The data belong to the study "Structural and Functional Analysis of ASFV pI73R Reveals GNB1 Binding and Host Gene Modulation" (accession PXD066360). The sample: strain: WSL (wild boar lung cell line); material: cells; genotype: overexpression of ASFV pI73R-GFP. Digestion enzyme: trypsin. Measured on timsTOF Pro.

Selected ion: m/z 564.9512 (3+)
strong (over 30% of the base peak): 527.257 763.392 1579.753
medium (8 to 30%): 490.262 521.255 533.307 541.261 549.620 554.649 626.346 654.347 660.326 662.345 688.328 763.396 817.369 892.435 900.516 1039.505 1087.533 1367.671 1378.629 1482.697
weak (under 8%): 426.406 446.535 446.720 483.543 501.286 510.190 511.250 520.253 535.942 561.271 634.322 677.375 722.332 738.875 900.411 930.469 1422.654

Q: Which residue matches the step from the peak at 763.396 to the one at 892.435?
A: A difference of 129.039 is observed; it matches glutamate (E), residue mass 129.043.

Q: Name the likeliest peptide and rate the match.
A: LPDTNLFETEETRK, near certain, 99%

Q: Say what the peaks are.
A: 533.307 (y_4) | 662.345 (y_5 +E) | 763.396 (y_6 +T) | 892.435 (y_7 +E) | 446.720 (y_7²⁺) | 1039.505 (y_8 +F) | 520.253 (y_8²⁺) | 1367.671 (y_11 +TNL) | 1482.697 (y_12 +D) | 1579.753 (y_13 +P) | 527.257 (y_13³⁺) | 541.261 (b_5) | 654.347 (b_6 +L) | 930.469 (b_8 +FE) | 511.250 (y_8-H2O²⁺) | 626.346 (a_6) | 688.328 (int. PDTNLF)